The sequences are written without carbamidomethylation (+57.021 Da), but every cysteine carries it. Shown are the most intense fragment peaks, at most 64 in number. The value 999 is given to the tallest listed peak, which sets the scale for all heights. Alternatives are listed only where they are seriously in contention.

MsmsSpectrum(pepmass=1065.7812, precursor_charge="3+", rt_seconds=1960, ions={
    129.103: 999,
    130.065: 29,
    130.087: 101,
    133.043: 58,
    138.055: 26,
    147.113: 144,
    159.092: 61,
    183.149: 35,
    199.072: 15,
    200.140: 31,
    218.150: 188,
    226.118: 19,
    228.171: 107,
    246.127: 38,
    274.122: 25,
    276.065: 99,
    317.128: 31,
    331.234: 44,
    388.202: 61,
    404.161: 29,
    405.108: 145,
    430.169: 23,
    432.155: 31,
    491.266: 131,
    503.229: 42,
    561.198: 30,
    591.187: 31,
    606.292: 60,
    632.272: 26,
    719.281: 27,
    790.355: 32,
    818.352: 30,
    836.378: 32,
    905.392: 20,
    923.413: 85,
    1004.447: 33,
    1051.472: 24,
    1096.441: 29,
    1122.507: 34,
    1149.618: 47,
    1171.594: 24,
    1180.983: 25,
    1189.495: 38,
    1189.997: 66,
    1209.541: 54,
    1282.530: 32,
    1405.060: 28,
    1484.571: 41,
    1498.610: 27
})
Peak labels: 129.10 y1-18, 218.15 y2, 405.11 int CDE, 147.11 y1, 491.27 y4, 228.17 b2, 130.09 y1-17, 276.07 int CD, 923.41 y8, 1190.00 y22^2+ 13C, 388.20 b3, 159.09 immonium W, 606.29 y5, 133.04 immonium C(cam), 1209.54 y11, 331.23 y3, 503.23 b4, 1484.57 y26^2+, 246.13 int CI-28, 1189.50 y22^2+, 1122.51 y10, 1004.45 b8, 836.38 y7, 790.36 a6, 1282.53 y23^2+, 591.19 int CDEW, 200.14 y2-18, 818.35 b6, 1096.44 y20^2+, 404.16 int KCD, 1498.61 y13, 632.27 b5, 274.12 int CI, 1180.98 y22-17^2+, 1051.47 y9, 905.39 b7
Match: VKCDEWSVNSGGNIECESAQSTEDCIAK + a sodium ion in place of a proton (+21.982 Da) (site open) (confidence 90%)

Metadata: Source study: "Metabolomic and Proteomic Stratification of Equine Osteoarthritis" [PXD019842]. Derived from Equus caballus. Recorded for this sample: material: synovial fluid; extract: native (no depletion). The digest was prepared with trypsin. Spectra were acquired on Q Exactive.